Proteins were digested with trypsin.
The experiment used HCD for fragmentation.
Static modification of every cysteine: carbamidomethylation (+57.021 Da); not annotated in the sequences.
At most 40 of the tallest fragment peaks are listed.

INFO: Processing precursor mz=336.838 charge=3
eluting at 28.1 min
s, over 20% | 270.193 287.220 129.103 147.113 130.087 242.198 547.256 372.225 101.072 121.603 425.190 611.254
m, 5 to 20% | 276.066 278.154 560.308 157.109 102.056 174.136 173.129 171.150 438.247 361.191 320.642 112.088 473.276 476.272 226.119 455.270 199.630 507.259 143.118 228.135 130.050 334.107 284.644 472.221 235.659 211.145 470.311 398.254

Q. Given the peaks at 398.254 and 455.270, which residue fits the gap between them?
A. Taking the difference yields 57.016, in agreement with glycine (G), residue mass 57.021.

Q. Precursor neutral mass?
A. Applying (m/z − 1.00728) × 3 yields 1007.492 Da.

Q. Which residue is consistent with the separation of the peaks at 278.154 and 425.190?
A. The step is 147.036; methionine (M) with oxidation has residue mass 147.035 and matches it.

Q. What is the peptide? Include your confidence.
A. {"RLQGEM[Oxidation]MK": 0.95}

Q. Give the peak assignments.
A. 270.193: b2 | 129.103: y1-H2O | 147.113: y1 | 130.087: y1-NH3 | 242.198: a2 | 547.256: y5-CH4SO | 101.072: Imm-Q | 425.190: y3 | 611.254: y5 | 278.154: y2 | 102.056: Imm-E | 438.247: b4-NH3 | 361.191: y3-CH4SO | 112.088: Imm-R-NH3 | 455.270: b4 | 199.630: b3(2+) | 334.107: int(GEM[Oxidation]) | 398.254: b3